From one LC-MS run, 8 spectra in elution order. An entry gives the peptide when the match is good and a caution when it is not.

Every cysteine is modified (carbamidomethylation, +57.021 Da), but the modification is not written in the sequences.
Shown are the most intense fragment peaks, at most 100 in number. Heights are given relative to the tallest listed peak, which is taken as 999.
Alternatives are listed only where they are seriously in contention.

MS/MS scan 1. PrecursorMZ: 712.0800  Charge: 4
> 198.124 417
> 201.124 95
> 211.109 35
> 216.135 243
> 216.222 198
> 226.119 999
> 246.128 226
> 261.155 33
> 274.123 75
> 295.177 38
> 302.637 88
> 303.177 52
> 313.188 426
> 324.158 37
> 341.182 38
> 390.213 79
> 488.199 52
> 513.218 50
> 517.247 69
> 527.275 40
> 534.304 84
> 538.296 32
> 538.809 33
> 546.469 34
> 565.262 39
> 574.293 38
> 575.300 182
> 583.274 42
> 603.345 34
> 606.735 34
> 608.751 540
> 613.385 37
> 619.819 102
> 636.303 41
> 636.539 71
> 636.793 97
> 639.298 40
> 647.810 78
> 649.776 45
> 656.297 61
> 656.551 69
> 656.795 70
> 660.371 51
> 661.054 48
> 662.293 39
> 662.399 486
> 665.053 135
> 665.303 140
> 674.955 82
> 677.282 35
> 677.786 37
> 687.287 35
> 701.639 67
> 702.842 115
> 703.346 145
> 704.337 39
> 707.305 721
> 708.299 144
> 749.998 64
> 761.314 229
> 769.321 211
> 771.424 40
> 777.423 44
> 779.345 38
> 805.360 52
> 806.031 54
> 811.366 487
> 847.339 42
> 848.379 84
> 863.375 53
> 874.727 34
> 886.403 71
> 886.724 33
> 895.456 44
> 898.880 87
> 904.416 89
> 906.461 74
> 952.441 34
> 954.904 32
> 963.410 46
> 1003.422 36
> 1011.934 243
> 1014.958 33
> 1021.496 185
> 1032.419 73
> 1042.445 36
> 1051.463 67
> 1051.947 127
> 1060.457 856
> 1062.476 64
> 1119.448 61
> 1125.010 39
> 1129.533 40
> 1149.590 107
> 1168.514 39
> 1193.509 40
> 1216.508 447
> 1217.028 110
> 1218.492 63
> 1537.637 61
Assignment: SVPQPSKPPEASTPSHPSGQCCHSGAR selected as M+2
How sure: confident
Molecular formula: C116H183N39O41S2
Share of listed intensity explained: 47%
Fragment annotation: 1060.457 y20++, 707.305 y20+++, 608.751 y11++, 811.366 y23+++, 1216.508 y11, 313.188 internal PSK, 1011.934 y19++, 769.321 y14++, 665.303 y25++++ isotope, 665.053 y25++++, 1051.947 y20-NH3++, 898.880 y17++, 674.955 y19+++, 390.213 y4, 906.461 b18++, 1032.419 y9, 886.403 y25+++, 1051.463 y20-H2O++, 749.998 y21+++, 1119.448 y10, 1537.637 y14, 863.375 y16++, 488.199 y8++, 303.177 y3, 513.218 y14+++, 963.410 y18++, 583.274 internal PPEAST, 847.339 y7, 527.275 y5, 295.177 internal PSK-H2O, 324.158 internal PPE, 677.786 y12++ isotope, 1003.422 y19-NH3++, 677.282 y12++, 687.287 y6, 954.904 y18-NH3++, 538.296 internal PQPSK

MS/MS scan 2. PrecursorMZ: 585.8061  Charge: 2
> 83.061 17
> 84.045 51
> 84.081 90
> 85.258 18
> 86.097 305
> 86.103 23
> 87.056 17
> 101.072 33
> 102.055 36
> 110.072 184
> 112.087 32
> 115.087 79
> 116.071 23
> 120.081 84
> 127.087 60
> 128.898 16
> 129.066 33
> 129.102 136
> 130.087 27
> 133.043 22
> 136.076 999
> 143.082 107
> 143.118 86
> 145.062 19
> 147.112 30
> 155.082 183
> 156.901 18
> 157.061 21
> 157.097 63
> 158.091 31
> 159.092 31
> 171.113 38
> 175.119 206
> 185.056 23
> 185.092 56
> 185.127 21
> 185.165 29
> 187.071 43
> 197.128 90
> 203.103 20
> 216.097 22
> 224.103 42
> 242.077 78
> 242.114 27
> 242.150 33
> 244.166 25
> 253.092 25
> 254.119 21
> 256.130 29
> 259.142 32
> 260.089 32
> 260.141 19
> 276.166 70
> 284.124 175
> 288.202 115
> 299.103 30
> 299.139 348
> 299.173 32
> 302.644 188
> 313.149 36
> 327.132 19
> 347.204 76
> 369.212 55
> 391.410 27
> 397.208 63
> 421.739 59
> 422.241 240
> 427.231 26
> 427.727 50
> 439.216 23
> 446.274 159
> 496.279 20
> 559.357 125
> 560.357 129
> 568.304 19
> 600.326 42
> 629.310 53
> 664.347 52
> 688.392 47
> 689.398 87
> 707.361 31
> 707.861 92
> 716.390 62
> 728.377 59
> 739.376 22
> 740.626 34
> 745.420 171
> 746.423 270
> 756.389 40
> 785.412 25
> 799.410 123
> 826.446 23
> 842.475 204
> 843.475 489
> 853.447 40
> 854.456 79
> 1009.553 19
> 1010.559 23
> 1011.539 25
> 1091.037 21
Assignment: YYPGEIVATR selected as M+2
How sure: confident
Molecular formula: C54H81N13O16
Share of listed intensity explained: 56%
Fragment annotation: 136.076 Y immonium, 843.475 y8 isotope, 299.139 a2, 86.097 L/I immonium, 746.423 y7 isotope, 422.241 y8++ isotope, 175.119 y1, 842.475 y8, 284.124 internal PGE, 745.420 y7, 446.274 y4, 560.357 y5 isotope, 559.357 y5, 689.398 y6 isotope, 347.204 y3, 276.166 y2, 397.208 internal PGEI, 421.739 y8++, 84.045 E-H2O immonium, 688.392 y6, 102.055 E immonium, 259.142 y2-NH3, 112.087 R-NH3 immonium, 158.091 y1-NH3, 496.279 internal PGEIV, 327.132 b2

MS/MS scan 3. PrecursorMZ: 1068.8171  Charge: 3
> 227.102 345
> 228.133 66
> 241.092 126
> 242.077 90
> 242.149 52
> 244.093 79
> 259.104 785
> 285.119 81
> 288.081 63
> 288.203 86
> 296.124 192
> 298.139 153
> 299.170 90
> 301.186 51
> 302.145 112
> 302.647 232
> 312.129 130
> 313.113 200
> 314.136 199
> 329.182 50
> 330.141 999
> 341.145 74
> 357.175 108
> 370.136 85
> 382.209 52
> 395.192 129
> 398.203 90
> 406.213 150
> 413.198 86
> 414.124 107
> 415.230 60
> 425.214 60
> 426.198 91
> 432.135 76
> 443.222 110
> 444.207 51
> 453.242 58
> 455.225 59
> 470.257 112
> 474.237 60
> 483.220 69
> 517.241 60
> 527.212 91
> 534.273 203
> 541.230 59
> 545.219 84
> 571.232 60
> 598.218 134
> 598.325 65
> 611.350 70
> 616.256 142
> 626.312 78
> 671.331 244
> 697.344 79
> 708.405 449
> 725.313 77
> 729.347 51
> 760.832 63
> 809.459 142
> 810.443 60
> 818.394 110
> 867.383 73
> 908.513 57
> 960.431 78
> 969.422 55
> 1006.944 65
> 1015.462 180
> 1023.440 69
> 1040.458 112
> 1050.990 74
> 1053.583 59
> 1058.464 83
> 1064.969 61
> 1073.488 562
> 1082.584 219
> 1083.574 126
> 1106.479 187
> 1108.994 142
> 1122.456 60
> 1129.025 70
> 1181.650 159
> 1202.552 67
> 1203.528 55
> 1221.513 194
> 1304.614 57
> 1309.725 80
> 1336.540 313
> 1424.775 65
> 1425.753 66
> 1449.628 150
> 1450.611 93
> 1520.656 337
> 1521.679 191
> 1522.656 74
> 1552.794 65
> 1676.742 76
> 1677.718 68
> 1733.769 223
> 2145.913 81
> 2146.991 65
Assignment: NSGAIGSGDDLAPESVGGVAIDDCQFHQCVK selected as M+1
How sure: confident
Molecular formula: C132H207N39O50S2
Share of listed intensity explained: 59%
Fragment annotation: 330.141 b4, 259.104 b3, 1073.488 y19++, 227.102 internal PE, 1520.656 y12, 1336.540 y10, 671.331 y5, 1733.769 y15, 534.273 y4, 313.113 b4-NH3, 314.136 internal PES, 1221.513 y9, 296.124 internal PES-H2O, 1106.479 y8, 298.139 internal APE, 1449.628 y11, 406.213 y3, 1108.994 y20++, 312.129 b4-H2O, 241.092 b3-H2O, 302.145 a4, 1040.458 b12-H2O, 818.394 y6, 443.222 b5, 426.198 b5-NH3, 242.077 b3-NH3, 299.170 internal GAIG, 413.198 internal PESV, 1058.464 b12, 960.431 y17++, 725.313 y11++, 1676.742 y14, 867.383 y15++, 483.220 b6-NH3, 228.133 internal GVA, 288.081 internal GDD, 760.832 y12++, 1064.969 y19-NH3++, 415.230 a5, 425.214 b5-H2O, 517.241 y4-NH3, 969.422 b11-H2O, 242.149 internal GAI, 329.182 internal SGAI

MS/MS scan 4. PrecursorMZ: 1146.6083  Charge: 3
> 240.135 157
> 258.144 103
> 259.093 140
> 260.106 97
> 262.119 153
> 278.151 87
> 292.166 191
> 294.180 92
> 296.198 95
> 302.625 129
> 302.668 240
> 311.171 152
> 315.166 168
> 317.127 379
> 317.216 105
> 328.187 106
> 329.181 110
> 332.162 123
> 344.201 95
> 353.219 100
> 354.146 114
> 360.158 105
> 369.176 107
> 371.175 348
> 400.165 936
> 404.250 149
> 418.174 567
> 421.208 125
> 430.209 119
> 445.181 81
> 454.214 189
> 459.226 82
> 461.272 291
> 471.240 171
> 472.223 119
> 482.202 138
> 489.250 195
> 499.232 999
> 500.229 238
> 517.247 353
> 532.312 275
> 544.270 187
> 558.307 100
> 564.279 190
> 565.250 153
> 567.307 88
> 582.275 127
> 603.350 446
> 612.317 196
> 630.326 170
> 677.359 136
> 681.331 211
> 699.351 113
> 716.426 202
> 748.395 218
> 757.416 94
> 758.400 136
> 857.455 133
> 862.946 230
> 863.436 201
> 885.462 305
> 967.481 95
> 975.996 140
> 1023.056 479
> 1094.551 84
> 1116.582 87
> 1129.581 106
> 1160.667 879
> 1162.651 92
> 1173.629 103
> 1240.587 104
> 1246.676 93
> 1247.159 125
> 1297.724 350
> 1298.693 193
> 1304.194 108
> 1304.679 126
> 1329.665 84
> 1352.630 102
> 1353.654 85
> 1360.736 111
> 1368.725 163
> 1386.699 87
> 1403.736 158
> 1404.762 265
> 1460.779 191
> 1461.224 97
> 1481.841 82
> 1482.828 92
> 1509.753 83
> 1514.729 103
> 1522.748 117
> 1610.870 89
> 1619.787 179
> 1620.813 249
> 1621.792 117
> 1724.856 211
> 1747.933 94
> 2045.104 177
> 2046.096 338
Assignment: GMQTVISLNFN[Deamidated]SVPLSHELAHPAYLIAAGSVAK selected as M+1
How sure: likely
Fragment annotation: 499.232 b5-H2O, 400.165 b4-H2O, 1160.667 y12, 418.174 b4, 1023.056 y20++, 603.350 y7, 317.127 b3, 517.247 b5, 1297.724 y13, 2046.096 y20 isotope, 461.272 y5, 532.312 y6, 716.426 y8, 612.317 b6-H2O, 489.250 a5, 1460.779 y28++, 564.279 internal PLSHE, 2045.104 y20, 630.326 b6, 315.166 internal SLN, 262.119 internal NF, 311.171 internal QTV-H2O, 404.250 y4, 677.359 internal PLSHEL, 1247.159 y24++, 332.162 internal PAY, 699.351 b7-H2O, 1360.736 y26++, 329.181 internal QTV, 1304.194 y25++, 317.216 y3, 1173.629 y23++, 258.144 y6-NH3++, 260.106 internal MQ, 1747.933 y17, 1610.870 y16, 1481.841 y15

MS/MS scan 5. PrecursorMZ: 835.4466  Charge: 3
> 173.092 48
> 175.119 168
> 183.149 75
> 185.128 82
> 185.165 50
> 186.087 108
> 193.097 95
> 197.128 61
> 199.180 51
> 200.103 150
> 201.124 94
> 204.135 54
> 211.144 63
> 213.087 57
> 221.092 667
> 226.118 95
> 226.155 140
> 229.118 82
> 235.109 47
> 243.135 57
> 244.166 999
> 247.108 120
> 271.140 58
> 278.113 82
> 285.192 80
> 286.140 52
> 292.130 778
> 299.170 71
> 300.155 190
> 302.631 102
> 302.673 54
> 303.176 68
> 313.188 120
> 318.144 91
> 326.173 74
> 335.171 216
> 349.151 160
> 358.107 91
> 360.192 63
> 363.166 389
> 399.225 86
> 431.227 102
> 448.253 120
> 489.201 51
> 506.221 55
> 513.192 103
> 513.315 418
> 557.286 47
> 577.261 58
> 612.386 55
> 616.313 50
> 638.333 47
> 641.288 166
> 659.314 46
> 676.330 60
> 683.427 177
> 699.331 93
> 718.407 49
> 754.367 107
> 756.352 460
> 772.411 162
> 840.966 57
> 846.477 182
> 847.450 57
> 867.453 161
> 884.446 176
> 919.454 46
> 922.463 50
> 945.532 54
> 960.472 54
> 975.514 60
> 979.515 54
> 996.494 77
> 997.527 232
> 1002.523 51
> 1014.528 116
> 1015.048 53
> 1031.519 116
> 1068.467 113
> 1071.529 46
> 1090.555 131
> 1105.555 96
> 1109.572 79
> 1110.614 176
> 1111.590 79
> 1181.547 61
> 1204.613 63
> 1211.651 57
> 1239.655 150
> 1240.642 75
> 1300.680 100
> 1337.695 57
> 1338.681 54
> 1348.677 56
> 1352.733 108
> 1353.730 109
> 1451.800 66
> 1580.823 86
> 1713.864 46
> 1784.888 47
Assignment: YGAAIANYVEVLELLKGPNEDPK selected as M+1
How sure: probable
Molecular formula: C114H179N27O36
Share of listed intensity explained: 46%
Fragment annotation: 244.166 y2, 292.130 b3, 221.092 b2, 756.352 y7, 363.166 b4, 997.527 y9, 335.171 a4, 1110.614 y10, 884.446 y8, 349.151 internal ANY, 1239.655 y11, 200.103 internal GAA, 226.155 y2-H2O, 313.188 internal GAAI, 1014.528 y18++, 1353.730 y12 isotope, 1352.733 y12, 193.097 a2, 699.331 y6, 299.170 internal IAN, 1451.800 y13, 506.221 internal NYVE, 979.515 y9-H2O

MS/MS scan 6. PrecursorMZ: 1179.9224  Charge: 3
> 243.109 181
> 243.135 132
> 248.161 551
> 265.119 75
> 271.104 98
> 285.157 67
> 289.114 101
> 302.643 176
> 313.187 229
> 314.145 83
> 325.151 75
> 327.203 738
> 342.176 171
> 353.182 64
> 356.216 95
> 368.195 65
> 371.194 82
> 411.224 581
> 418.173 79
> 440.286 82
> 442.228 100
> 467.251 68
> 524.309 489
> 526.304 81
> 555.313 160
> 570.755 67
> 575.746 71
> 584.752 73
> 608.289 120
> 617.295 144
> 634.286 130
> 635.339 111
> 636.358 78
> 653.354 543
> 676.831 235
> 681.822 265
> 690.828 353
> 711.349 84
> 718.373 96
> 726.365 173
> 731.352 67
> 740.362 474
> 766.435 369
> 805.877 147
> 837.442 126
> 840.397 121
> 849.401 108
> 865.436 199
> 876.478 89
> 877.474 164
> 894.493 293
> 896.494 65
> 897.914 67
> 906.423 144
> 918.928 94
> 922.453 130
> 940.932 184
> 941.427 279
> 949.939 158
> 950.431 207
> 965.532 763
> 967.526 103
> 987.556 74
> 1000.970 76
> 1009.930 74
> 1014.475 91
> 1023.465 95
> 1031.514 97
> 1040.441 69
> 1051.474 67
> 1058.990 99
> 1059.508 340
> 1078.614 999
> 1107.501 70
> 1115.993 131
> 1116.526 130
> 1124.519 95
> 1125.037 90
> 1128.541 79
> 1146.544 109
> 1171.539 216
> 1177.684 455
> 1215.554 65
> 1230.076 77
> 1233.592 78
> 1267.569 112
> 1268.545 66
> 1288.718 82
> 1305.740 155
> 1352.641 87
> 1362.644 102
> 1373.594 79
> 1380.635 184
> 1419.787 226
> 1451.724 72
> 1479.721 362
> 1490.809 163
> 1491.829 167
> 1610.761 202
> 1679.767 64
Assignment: LVNLGCAHGHSSFVMSNSFANQVLAQIELYTK selected as M+2
How sure: confident
Molecular formula: C156H243N43O47S2
Share of listed intensity explained: 80%
Fragment annotation: 1078.614 y9, 965.532 y8, 327.203 b3, 411.224 y3, 248.161 y2, 653.354 y5, 524.309 y4, 740.362 b14++, 1177.684 y10, 766.435 y6, 1479.721 b14, 690.828 b13++, 1059.508 b10, 894.493 y7, 941.427 b18-NH3++, 681.822 b13-H2O++, 313.187 internal LAQ, 1419.787 y12, 1171.539 b22-NH3++, 1610.761 b15, 865.436 b8, 940.932 b18-H2O++, 1380.635 b13, 243.109 internal NQ, 342.176 internal NQV, 877.474 y7-NH3, 1490.809 y13, 949.939 b18++, 1305.740 y11, 805.877 b15++, 906.423 b17++, 617.295 b12++, 243.135 internal IE, 922.453 b9, 837.442 a8, 840.397 b16-H2O++, 608.289 b12-H2O++, 635.339 y5-H2O, 1146.544 b11, 849.401 b16++, 1362.644 b13-H2O, 289.114 internal SNS, 442.228 internal AQIE, 1058.990 b20++, 271.104 internal SNS-H2O, 1031.514 a10, 356.216 internal IEL, 1023.465 b19++, 1014.475 b19-H2O++, 876.478 y7-H2O, 711.349 b7-NH3, 314.145 internal ANQ, 440.286 b4, 371.194 internal QIE, 1288.718 y11-NH3, 1128.541 b11-H2O, 1233.592 b12, 265.119 internal YT, 1451.724 a14, 1107.501 b21-NH3++, 731.352 b14-H2O++, 897.914 b17-NH3++, 285.157 internal NLG, 1215.554 b12-H2O, 1679.767 b16-H2O, 353.182 internal QIE-H2O

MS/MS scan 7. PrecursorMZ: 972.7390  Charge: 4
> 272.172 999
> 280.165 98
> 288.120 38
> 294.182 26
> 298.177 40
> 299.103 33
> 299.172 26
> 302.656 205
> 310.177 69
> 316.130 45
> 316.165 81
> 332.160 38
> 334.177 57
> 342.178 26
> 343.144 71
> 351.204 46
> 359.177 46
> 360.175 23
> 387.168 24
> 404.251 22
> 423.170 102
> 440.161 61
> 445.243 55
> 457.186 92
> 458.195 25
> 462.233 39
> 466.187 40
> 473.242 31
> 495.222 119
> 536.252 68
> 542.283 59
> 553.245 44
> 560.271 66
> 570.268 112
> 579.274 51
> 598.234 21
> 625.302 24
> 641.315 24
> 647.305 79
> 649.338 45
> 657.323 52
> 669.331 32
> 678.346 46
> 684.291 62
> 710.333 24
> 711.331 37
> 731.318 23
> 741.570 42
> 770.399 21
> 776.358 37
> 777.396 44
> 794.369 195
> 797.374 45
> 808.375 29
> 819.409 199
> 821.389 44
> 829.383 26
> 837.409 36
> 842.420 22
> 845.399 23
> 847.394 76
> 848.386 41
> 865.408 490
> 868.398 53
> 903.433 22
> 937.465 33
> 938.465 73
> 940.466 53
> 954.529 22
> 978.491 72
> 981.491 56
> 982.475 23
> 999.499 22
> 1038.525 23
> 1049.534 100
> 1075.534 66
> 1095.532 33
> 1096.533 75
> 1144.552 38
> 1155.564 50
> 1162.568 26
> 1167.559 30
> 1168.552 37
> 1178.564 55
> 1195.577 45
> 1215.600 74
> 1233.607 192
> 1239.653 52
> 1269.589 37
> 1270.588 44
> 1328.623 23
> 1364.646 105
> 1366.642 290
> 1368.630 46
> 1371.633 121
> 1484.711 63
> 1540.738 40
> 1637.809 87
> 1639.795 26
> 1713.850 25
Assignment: HVEEPTTAPISAPMNNLVSFLPPTFVDLALHCDPR selected as M+2
How sure: probable
Molecular formula: C174H269N45O52S2
Share of listed intensity explained: 56%
Fragment annotation: 272.172 y2, 865.408 b8, 819.409 y14++, 794.369 b7, 1233.607 b12, 495.222 b4, 570.268 internal PMNNL, 280.165 internal PIS-H2O, 457.186 internal PMNN, 1637.809 y14, 316.165 internal VSF-H2O, 847.394 b8-H2O, 1096.533 y9, 1215.600 b12-H2O, 343.144 internal PMN, 560.271 internal PTFVD, 1075.534 b10, 684.291 y5, 334.177 internal VSF, 981.491 y8, 1178.564 y10-NH3, 445.243 internal SFLP, 940.466 y16-H2O++, 868.398 y7, 657.323 internal PPTFVD, 1195.577 y10, 797.374 y6, 1540.738 y13, 298.177 internal PIS, 1144.552 b11-H2O, 776.358 b7-H2O, 837.409 a8, 342.178 internal NNL, 1162.568 b11, 387.168 internal SAPM, 845.399 b16++

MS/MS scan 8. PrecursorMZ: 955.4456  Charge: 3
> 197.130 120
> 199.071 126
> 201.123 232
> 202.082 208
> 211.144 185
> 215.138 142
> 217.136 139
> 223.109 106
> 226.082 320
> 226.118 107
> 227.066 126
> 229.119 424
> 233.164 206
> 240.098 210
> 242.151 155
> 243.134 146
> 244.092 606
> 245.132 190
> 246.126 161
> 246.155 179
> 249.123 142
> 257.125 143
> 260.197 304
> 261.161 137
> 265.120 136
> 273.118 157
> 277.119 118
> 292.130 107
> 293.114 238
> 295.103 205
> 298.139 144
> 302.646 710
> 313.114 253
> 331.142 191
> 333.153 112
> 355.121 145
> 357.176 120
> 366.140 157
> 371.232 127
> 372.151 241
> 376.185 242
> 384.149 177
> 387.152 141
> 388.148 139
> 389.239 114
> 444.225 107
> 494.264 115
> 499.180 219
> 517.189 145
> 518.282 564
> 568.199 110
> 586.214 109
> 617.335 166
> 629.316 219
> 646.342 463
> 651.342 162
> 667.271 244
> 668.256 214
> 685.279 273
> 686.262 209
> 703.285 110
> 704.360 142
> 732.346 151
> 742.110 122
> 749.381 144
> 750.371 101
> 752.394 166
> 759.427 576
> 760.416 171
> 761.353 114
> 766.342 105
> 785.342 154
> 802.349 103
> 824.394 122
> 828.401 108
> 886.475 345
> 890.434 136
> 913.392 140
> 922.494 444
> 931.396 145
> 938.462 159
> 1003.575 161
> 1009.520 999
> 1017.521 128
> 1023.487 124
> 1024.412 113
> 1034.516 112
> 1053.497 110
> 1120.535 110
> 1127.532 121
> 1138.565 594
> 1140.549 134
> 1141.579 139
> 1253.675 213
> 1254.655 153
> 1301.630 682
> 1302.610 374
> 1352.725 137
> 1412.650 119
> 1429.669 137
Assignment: ENSADSVVEFLDQQYESYLQEELK selected as M+1
How sure: confident
Molecular formula: C125H187N29O48
Share of listed intensity explained: 59%
Fragment annotation: 1009.520 y8, 1301.630 y10, 244.092 b2, 1138.565 y9, 759.427 y6, 518.282 y4, 646.342 y5, 922.494 y7, 229.119 internal VE, 226.082 b2-H2O, 260.197 y2, 685.279 b7-H2O, 313.114 b3-H2O, 376.185 internal VEF, 372.151 internal DQQ, 293.114 internal YE, 201.123 internal VE-CO, 499.180 b5-H2O, 629.316 y5-NH3, 686.262 b7-NH3, 202.082 internal NS, 233.164 internal FL-CO, 384.149 b4-H2O, 273.118 internal NSA, 242.151 internal LQ, 785.342 b8-NH3, 243.134 internal EL, 931.396 b9, 517.189 b5, 257.125 internal QQ, 215.138 internal EL-CO, 249.123 internal EF-CO, 387.152 internal QEE, 913.392 b9-H2O, 388.148 internal NSAD, 261.161 internal FL, 1429.669 y11, 265.120 internal YE-CO, 371.232 y3-H2O, 227.066 b2-NH3, 357.176 internal LDQ, 1412.650 y11-NH3, 277.119 internal EF, 389.239 y3, 703.285 b7, 1120.535 y9-H2O, 586.214 b6-H2O, 292.130 internal QY, 802.349 b8

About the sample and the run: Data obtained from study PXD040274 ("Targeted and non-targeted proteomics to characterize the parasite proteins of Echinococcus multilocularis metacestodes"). The sample material stems from Echinococcus multilocularis. The sample: material: metacestode vesicle tissue; method: nanoLC C18, Q Exactive, data-dependent label-free. Enzymatic digestion was performed using trypsin. For these spectra the fragmentation method was HCD.